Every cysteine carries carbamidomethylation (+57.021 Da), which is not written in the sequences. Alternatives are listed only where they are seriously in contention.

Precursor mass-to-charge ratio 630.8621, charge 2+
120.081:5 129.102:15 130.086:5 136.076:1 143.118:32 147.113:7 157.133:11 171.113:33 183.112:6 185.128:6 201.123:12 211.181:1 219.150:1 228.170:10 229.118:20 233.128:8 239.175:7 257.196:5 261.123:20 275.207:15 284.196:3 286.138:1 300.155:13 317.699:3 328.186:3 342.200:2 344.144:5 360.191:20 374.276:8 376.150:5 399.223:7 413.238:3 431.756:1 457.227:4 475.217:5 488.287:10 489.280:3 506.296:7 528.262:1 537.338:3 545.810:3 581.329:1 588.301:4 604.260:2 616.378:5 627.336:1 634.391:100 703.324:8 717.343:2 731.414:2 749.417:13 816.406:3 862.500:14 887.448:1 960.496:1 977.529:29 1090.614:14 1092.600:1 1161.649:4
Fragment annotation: 147.113 -> y1, 275.207 -> y2, 374.276 -> y3, 537.338 -> y4, 634.391 -> y5, 317.699 -> y5++, 749.417 -> y6, 862.500 -> y7, 431.756 -> y7++, 977.529 -> y8, 1090.614 -> y9, 545.810 -> y9++, 1161.649 -> y10, 581.329 -> y10++, 171.113 -> b2, 284.196 -> b3, 399.223 -> b4, 627.336 -> b6, 887.448 -> b8, 129.102 -> y1-H2O, 130.086 -> y1-NH3, 257.196 -> y2-H2O, 731.414 -> y6-H2O, 960.496 -> y8-NH3, 143.118 -> a2, 157.133 -> int AL-CO, 185.128 -> int AL, 201.123 -> int LD-CO, 228.170 -> int VK, 229.118 -> int LD, 233.128 -> int PY-CO, 261.123 -> int PY, 300.155 -> int ALD, 342.200 -> int LDL, 344.144 -> int DLD, 360.191 -> int PYV, 376.150 -> int DPY, 413.238 -> int ALDL, 457.227 -> int LDLD, 475.217 -> int DPYV, 488.287 -> int PYVK, 136.076 -> imm(Y)
Candidate: VALDLDPYVKK
How sure: 0.99
Formula: C59H97N13O17; Calculated mass: 1259.7125 Da; Error: -2.3 ppm; Backbone bonds with an ion: 10 of 10; Protein match: SNARE-associated protein Snapin (SNAPIN, O95295); Residues: 74-84

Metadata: Derived from Homo sapiens. enzyme=trypsin. Fragmentation technique: HCD.